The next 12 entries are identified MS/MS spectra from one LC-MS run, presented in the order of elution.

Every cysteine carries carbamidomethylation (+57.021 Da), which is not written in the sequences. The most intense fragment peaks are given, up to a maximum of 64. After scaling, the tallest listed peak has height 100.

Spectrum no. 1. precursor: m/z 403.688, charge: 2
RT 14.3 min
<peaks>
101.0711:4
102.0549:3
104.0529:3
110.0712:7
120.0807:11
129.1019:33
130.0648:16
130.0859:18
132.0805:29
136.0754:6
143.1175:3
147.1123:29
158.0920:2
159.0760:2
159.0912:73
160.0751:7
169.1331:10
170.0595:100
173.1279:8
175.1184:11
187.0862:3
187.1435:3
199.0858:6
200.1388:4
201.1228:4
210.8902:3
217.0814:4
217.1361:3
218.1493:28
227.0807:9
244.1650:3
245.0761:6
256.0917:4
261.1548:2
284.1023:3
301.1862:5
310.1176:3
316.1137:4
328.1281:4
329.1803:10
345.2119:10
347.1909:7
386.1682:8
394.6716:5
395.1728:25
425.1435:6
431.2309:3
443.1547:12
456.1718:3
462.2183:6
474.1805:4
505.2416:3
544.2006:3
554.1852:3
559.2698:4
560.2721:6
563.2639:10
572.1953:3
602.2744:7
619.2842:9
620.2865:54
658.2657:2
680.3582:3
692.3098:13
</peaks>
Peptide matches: {"WGTDEAK": "firm"}
Identified fragments:
102.0549	E immonium
129.1019	y1-H2O
130.0859	y1-NH3
147.1123	y1
159.0912	W immonium
200.1388	y2-H2O
201.1228	y2-NH3
218.1493	y2
316.1137	int. DEA
329.1803	y3-H2O
347.1909	y3
395.1728	parent-NH3++
462.2183	y4
563.2639	y5
602.2744	y6-H2O
620.2865	y6

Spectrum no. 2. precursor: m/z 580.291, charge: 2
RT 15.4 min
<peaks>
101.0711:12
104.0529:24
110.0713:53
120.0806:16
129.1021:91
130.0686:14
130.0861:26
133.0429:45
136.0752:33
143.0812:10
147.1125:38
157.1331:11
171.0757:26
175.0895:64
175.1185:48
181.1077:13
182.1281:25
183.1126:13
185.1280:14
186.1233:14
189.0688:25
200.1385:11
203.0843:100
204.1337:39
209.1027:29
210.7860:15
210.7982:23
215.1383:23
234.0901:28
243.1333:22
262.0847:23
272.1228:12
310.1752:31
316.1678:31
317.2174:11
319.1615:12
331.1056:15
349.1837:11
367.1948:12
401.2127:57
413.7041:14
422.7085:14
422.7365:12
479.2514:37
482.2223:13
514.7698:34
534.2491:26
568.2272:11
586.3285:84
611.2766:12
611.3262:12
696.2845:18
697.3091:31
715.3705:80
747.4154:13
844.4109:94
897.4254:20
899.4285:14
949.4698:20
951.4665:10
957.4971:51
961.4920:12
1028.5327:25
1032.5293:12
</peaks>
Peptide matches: {"MALEEGKPER": "firm"}
Identified fragments:
104.0529	M immonium
157.1331	int. AL-CO
175.0895	a2
175.1185	y1
185.1280	int. AL
186.1233	int. GK
203.0843	b2
215.1383	int. LE-CO
243.1333	int. LE
316.1678	b3
349.1837	y6-H2O++
401.2127	y3
413.7041	y7-H2O++
422.7085	y7++
479.2514	y8++
514.7698	y9++
586.3285	y5
715.3705	y6
844.4109	y7
957.4971	y8
1028.5327	y9

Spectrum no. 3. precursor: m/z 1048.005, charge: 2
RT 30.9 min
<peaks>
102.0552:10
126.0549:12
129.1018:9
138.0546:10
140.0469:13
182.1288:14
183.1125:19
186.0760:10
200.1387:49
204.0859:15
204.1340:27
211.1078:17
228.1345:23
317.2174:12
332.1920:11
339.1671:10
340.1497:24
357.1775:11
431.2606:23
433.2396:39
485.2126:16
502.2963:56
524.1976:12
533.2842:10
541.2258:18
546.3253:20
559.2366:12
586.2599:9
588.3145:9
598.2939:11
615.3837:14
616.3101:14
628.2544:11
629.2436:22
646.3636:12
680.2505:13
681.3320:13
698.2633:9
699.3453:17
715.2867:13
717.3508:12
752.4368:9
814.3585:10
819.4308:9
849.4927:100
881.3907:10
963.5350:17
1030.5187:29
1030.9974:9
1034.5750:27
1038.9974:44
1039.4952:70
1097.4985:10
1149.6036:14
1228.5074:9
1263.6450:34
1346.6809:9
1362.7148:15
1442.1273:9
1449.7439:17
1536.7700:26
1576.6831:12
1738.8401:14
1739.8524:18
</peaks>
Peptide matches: {"QVESDSSVNDANPHIANIGK": "firm"}
Identified fragments:
102.0552	E immonium
129.1018	y1-H2O
200.1387	a2
204.1340	y2
211.1078	b2-NH3
228.1345	b2
317.2174	y3
339.1671	b3-H2O
340.1497	b3-NH3
357.1775	b3
431.2606	y4
502.2963	y5
533.2842	int. PHIAN
541.2258	b5-H2O
559.2366	b5
615.3837	y6
628.2544	b6-H2O
629.2436	b6-NH3
646.3636	int. PHIANI
715.2867	b7-H2O
752.4368	y7
814.3585	b8-H2O
849.4927	y8
881.3907	b17-NH3++
963.5350	y9
1034.5750	y10
1038.9974	parent-H2O++
1039.4952	parent-NH3++
1149.6036	y11
1228.5074	b12-H2O
1263.6450	y12
1362.7148	y13
1449.7439	y14
1536.7700	y15
1576.6831	b15-NH3
1738.8401	y17
1739.8524	y17 isotope

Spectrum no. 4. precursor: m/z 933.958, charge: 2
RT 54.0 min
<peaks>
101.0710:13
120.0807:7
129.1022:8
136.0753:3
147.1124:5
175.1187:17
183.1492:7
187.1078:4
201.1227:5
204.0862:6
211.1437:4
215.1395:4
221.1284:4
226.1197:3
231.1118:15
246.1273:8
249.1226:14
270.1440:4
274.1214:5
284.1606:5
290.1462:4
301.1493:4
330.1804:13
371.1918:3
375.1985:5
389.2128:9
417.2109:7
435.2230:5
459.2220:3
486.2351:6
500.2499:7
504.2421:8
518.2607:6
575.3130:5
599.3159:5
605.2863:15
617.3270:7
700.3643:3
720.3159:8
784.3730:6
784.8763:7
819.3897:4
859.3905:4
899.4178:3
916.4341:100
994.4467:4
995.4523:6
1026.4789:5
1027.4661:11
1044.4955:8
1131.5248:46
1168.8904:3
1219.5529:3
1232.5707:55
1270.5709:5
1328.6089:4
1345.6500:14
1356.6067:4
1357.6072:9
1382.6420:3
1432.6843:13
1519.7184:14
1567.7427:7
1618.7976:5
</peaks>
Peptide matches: {"FTVSSLTSQPVDTDVDR": "firm"}
Identified fragments:
101.0710	Q immonium
120.0807	F immonium
175.1187	y1
187.1078	int. VS
201.1227	int. TV
215.1395	int. LT
221.1284	a2
226.1197	int. QP
231.1118	b2-H2O
249.1226	b2
290.1462	y2
330.1804	b3-H2O
389.2128	y3
417.2109	b4-H2O
435.2230	b4
486.2351	y4-H2O
504.2421	y4
605.2863	y5
617.3270	b6-H2O
720.3159	y6
819.3897	y7
899.4178	y8-NH3
916.4341	y8
1026.4789	y9-H2O
1027.4661	y9-NH3
1044.4955	y9
1131.5248	y10
1232.5707	y11
1345.6500	y12
1432.6843	y13
1519.7184	y14
1618.7976	y15

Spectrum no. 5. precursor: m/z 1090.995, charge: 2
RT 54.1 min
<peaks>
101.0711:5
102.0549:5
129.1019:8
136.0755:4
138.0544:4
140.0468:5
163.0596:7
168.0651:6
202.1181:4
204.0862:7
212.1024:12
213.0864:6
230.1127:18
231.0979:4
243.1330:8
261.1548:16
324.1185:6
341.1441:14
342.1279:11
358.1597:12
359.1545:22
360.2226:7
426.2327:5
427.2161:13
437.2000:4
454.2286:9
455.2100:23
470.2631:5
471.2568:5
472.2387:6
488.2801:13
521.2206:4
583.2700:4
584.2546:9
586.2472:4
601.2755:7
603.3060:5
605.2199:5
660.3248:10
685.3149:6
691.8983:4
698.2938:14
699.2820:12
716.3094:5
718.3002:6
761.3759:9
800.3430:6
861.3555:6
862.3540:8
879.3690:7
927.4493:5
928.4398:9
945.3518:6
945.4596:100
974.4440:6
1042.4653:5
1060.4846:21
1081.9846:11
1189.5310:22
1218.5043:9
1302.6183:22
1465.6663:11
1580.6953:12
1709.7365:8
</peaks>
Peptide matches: {"QTEIEDYLEDPSTGDQVNK": "firm"}
Identified fragments:
101.0711	a1
102.0549	E immonium
129.1019	y1-H2O
136.0755	Y immonium
202.1181	a2
212.1024	b2-H2O
213.0864	b2-NH3
230.1127	b2
231.0979	int. TE
243.1330	int. EI
261.1548	y2
341.1441	b3-H2O
342.1279	b3-NH3
358.1597	int. IED
359.1545	b3
360.2226	y3
454.2286	b4-H2O
455.2100	b4-NH3
471.2568	y4-NH3
472.2387	b4
488.2801	y4
521.2206	int. IEDY
583.2700	b5-H2O
584.2546	b5-NH3
586.2472	int. PSTGDQ
601.2755	b5
603.3060	y5
660.3248	y6
698.2938	b6-H2O
699.2820	b6-NH3
716.3094	b6
761.3759	y7
861.3555	b7-H2O
879.3690	b7
927.4493	y9-H2O
928.4398	y9-NH3
945.4596	y9
974.4440	b8-H2O
1042.4653	y10-H2O
1060.4846	y10
1081.9846	parent-H2O++
1189.5310	y11
1218.5043	b10-H2O
1302.6183	y12
1465.6663	y13
1580.6953	y14
1709.7365	y15

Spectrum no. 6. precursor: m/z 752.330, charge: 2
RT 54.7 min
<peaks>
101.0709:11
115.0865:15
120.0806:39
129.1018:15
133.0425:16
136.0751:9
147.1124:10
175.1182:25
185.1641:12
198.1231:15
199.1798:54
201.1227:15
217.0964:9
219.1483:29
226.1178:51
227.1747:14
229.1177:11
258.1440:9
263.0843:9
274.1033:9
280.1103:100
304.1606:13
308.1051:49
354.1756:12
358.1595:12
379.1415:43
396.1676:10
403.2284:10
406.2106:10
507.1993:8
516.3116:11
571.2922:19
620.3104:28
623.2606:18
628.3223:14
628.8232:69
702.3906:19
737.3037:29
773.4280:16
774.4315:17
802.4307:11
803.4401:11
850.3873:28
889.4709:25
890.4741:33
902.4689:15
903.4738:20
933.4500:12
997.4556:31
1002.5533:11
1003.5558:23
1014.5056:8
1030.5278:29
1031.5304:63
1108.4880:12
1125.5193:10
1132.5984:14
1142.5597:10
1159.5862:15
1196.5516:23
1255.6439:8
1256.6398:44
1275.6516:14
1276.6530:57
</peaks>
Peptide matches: {"CFAQFLNGCMQK": "firm"}
Identified fragments:
101.0709	Q immonium
120.0806	F immonium
129.1018	y1-H2O
133.0425	a1
147.1124	y1
258.1440	y2-NH3
280.1103	a2
308.1051	b2
379.1415	b3
406.2106	y3
507.1993	b4
623.2606	y5
737.3037	y6
850.3873	y7
997.4556	y8
1108.4880	y9-NH3
1125.5193	y9
1196.5516	y10
Probable co-eluting peptide: FVPQQEAWIVER [z=2] - y1 175.1182, y2 304.1606, y3 403.2284, y4 516.3116, y5 702.3906, y6 773.4280, y7 902.4689, y8 1030.5278, y10 1255.6439

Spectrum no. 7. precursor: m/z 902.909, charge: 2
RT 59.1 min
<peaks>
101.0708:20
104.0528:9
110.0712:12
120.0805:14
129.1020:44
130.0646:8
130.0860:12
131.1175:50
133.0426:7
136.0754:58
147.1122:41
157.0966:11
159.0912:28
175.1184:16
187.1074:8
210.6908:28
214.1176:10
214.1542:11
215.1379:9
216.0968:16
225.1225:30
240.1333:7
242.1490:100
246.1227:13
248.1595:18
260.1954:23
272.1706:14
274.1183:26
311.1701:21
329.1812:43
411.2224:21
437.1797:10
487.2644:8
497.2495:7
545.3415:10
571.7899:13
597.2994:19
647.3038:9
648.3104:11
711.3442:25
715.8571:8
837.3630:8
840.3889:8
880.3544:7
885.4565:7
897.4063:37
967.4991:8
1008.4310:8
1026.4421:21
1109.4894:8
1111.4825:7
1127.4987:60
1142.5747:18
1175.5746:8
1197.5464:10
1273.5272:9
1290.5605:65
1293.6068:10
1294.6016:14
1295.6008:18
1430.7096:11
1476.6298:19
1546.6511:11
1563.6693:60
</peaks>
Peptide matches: {"IQSWYTEGENWYTK": "firm"}
Identified fragments:
101.0708	Q immonium
129.1020	y1-H2O
130.0860	y1-NH3
136.0754	Y immonium
147.1122	y1
159.0912	W immonium
214.1542	a2
216.0968	int. QS
225.1225	b2-NH3
242.1490	b2
246.1227	int. SW-CO
248.1595	y2
274.1183	int. SW
311.1701	b3-H2O
329.1812	b3
411.2224	y3
437.1797	int. SWY
497.2495	b4-H2O
597.2994	y4
711.3442	y5
837.3630	y13-H2O++
840.3889	y6
897.4063	y7
1008.4310	y8-H2O
1026.4421	y8
1109.4894	y9-H2O
1127.4987	y9
1273.5272	y10-NH3
1290.5605	y10
1476.6298	y11
1546.6511	y12-NH3
1563.6693	y12

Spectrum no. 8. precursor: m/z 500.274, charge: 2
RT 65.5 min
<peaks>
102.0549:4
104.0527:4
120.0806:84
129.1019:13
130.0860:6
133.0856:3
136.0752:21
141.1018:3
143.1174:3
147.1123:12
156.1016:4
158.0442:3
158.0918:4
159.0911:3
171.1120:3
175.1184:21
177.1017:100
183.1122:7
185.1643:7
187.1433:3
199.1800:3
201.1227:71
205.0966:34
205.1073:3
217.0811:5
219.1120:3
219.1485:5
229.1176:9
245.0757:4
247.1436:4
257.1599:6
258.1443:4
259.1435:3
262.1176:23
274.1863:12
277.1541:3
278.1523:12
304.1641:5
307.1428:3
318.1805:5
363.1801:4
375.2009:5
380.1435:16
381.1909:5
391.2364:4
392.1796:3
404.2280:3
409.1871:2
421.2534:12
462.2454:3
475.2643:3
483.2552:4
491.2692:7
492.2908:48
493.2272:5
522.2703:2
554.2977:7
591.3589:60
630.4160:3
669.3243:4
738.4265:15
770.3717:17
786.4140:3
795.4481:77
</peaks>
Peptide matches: {"GFGFVAFVR": "firm"}
Identified fragments:
120.0806	F immonium
143.1174	int. VA-CO
158.0918	y1-NH3
171.1120	int. VA
175.1184	y1
177.1017	a2
205.0966	b2
219.1120	int. AF
219.1485	int. FV-CO
247.1436	int. FV
257.1599	y2-NH3
262.1176	b3
274.1863	y2
304.1641	int. GFV
318.1805	int. FVA
375.2009	int. GFVA
381.1909	a4
404.2280	y3-NH3
409.1871	b4
421.2534	y3
475.2643	y4-NH3
491.2692	parent-H2O++
492.2908	y4
591.3589	y5
738.4265	y6
795.4481	y7

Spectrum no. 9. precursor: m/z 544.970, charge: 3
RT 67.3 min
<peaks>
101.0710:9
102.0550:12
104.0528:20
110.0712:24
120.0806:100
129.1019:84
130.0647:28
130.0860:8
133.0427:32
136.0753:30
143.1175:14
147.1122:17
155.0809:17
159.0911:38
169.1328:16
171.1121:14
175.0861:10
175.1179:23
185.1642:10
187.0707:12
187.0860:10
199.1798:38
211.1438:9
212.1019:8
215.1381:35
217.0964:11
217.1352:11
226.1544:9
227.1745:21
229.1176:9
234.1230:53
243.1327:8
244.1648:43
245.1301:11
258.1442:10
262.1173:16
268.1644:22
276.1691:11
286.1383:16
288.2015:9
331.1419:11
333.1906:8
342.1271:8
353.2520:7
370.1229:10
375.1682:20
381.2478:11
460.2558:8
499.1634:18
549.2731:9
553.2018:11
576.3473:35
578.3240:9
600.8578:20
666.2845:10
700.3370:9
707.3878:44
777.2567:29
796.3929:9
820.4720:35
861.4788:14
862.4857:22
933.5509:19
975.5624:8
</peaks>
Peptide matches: {"NFGNPGLLLMGFKPK": "firm"}
Identified fragments:
104.0528	M immonium
120.0806	F immonium
129.1019	y1-H2O
130.0860	y1-NH3
147.1122	y1
226.1544	y2-H2O
234.1230	a2
244.1648	y2
262.1173	b2
268.1644	int. PGL
333.1906	int. GFK
381.2478	int. PGLL
576.3473	y5
600.8578	y11++
700.3370	b7
707.3878	y6
796.3929	b8-NH3
820.4720	y7
933.5509	y8

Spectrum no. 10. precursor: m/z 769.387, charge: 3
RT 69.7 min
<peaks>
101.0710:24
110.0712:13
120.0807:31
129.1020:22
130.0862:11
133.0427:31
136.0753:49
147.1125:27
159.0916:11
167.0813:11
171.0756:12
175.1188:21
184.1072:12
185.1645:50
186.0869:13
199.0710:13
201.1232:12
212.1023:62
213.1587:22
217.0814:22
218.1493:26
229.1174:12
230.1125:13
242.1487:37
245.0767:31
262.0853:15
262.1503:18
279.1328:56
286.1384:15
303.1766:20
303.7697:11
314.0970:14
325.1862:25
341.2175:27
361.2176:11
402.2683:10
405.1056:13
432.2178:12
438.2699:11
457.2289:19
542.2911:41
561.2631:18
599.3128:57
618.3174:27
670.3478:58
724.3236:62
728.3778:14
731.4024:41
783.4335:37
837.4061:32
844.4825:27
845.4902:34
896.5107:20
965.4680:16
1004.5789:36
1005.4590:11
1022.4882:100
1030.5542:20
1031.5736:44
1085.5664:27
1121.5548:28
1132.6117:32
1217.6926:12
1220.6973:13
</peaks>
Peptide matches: {"IVEDVTAIDTQVGQLYEEGAR": "firm"}
Identified fragments:
101.0710	Q immonium
136.0753	Y immonium
175.1188	y1
185.1645	a2
213.1587	b2
303.1766	y3
432.2178	y4
457.2289	b4
561.2631	y5
724.3236	y6
728.3778	b7
837.4061	y7
965.4680	y8
1005.4590	y9-NH3
1022.4882	y9
1121.5548	y10

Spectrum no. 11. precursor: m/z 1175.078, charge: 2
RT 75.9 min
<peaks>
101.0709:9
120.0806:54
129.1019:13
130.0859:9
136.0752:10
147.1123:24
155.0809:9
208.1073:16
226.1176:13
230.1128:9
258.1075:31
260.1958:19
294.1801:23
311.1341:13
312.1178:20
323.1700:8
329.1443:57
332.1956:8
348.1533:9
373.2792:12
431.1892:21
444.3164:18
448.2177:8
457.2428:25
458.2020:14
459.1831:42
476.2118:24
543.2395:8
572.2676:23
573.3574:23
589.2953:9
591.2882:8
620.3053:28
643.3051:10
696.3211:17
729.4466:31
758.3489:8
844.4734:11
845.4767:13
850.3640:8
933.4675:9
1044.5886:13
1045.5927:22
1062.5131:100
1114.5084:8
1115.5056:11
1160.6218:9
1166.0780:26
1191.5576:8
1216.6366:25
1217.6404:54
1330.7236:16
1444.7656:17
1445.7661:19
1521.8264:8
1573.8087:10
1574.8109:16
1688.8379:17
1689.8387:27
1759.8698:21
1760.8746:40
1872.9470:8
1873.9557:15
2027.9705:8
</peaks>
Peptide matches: {"GPAPPGNQSGPDIIDEAIYYFK": "good"}
Identified fragments:
101.0709	Q immonium
120.0806	F immonium
129.1019	y1-H2O
130.0859	y1-NH3
136.0752	Y immonium
147.1123	y1
155.0809	b2
208.1073	b3-H2O
226.1176	b3
294.1801	y2
323.1700	b4
457.2428	y3
591.2882	b7
620.3053	y4
933.4675	y7
1062.5131	y19++

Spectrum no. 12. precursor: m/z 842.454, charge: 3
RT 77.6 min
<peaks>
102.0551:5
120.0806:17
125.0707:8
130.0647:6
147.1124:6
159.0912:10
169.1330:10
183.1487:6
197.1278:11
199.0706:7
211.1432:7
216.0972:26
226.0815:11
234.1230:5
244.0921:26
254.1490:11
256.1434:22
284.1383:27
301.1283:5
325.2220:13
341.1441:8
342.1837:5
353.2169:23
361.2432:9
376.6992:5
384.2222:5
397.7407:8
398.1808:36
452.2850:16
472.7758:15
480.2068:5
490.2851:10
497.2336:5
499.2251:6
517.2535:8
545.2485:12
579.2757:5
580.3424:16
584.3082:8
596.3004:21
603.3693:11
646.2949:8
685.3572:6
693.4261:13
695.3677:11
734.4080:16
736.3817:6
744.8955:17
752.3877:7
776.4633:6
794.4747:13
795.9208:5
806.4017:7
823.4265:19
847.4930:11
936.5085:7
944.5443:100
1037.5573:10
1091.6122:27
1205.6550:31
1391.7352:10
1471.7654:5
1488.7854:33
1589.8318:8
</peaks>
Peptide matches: {"NEPVGVVGAITPWNFPLMLETLK": "firm"}
Identified fragments:
102.0551	E immonium
120.0806	F immonium
147.1124	y1
159.0912	W immonium
169.1330	int. PV-CO
183.1487	int. PL-CO
197.1278	int. PV
211.1432	int. PL
216.0972	a2
226.0815	b2-H2O
244.0921	b2
254.1490	int. PVG
256.1434	int. PW-CO
284.1383	int. PW
301.1283	int. WN
341.1441	b3
342.1837	int. PLM
353.2169	int. PVGV
361.2432	y3
398.1808	int. PWN
452.2850	int. PVGVV
472.7758	y8++
480.2068	b5-NH3
490.2851	y4
497.2336	b5
499.2251	int. TPWN
545.2485	int. PWNF
579.2757	b6-NH3
584.3082	int. PLMLE
596.3004	b6
603.3693	y5
685.3572	int. PLMLET
695.3677	b7
734.4080	y6
736.3817	y12-NH3++
744.8955	y12++
752.3877	b8
806.4017	b9-NH3
823.4265	b9
847.4930	y7
936.5085	b10
944.5443	y8
1037.5573	b11
1091.6122	y9
1205.6550	y10
1391.7352	y11
1471.7654	y12-NH3
1488.7854	y12
1589.8318	y13

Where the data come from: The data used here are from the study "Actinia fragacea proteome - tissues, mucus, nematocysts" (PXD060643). Sampled organism(s): Actinia fragacea. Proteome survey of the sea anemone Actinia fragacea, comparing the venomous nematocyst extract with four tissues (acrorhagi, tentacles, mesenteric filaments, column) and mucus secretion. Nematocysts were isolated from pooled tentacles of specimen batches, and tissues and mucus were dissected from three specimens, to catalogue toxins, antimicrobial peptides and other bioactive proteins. Sample details: material: nematocysts; extract: SDT buffer protein extract, trypsin digest. Digestion enzyme: trypsin. Mass spectrometer: Q Exactive HF.